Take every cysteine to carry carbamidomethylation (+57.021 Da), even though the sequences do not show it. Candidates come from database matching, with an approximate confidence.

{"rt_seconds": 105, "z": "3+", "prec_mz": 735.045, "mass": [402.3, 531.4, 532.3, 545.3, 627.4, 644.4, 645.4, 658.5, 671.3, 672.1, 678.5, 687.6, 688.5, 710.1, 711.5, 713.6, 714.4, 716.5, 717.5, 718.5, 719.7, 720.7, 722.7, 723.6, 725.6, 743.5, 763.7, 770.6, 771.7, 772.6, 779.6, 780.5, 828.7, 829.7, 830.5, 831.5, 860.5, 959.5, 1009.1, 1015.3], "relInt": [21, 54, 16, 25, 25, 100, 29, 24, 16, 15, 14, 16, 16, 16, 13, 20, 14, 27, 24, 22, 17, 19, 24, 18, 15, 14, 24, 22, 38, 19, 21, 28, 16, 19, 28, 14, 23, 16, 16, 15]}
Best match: GLM[Oxidation]LNVTDP[Oxidation]ASIESVLENIR, 35%; or something unlisted, 65%
Fragment annotation: 644.4 is y5 or b6, 531.4 is y4, 771.7 is b15-H2O 2+ or y14-H2O 2+, 780.5 is y14 2+ or b15 2+, 830.5 is y7, 545.3 is b5, 627.4 is b6-NH3 or y5-NH3, 860.5 is b8, 402.3 is y3, 687.6 is b13 2+, 959.5 is y8, 532.3 is y4 13C, 1015.3 is b19 2+, 743.5 is y6, 678.5 is b13-H2O 2+, 831.5 is y7 13C

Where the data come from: The proteins underwent trypsin digestion. Measurements were performed with LTQ Orbitrap Velos as the instrument. Expect fragment mass errors of up to 0.5 m/z.